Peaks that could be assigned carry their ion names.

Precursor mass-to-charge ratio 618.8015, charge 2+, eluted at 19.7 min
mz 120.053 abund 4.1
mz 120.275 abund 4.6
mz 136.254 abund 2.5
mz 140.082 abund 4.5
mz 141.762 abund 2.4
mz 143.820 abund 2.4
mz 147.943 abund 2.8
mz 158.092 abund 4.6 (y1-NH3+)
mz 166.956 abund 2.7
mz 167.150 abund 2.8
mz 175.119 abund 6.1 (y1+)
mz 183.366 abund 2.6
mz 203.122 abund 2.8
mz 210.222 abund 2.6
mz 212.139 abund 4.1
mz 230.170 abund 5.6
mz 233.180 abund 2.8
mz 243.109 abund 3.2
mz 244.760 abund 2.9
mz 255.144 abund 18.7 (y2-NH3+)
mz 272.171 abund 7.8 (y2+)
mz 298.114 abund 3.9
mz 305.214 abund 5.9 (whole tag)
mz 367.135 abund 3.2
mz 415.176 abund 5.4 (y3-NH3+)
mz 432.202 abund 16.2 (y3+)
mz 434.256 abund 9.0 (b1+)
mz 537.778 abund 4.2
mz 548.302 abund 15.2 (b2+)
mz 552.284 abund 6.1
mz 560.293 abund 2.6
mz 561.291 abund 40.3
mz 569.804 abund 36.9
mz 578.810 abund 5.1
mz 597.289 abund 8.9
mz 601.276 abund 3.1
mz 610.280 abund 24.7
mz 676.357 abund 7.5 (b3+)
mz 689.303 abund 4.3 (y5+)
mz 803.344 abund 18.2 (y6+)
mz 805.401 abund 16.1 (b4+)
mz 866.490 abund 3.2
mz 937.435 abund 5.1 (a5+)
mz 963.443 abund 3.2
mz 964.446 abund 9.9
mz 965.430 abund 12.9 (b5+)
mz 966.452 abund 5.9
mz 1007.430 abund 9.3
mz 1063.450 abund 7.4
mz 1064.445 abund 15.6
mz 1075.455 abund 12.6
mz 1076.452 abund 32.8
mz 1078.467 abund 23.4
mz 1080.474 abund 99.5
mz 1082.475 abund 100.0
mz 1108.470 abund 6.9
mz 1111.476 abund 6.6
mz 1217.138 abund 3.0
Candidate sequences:
#1 [+304.2071]-ENQEC[+57.0215]PR (high)
Modifications: a TMTpro tag on the N-terminus and carbamidomethylation on C5 | Error: -0.4 ppm | Matched intensity: 22% | Backbone bonds with an ion: 6 of 6 | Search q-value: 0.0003 | Organism: Homo sapiens

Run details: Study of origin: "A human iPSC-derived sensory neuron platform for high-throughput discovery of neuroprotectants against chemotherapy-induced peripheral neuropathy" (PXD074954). This sample is of Homo sapiens origin. Conditions of this sample: run type: fraction series; extract: Fe-NTA phosphopeptide enrichment; fraction: 7. Enzyme: trypsin. Tandem mass spectra were obtained on Orbitrap Ascend by means of HCD fragmentation.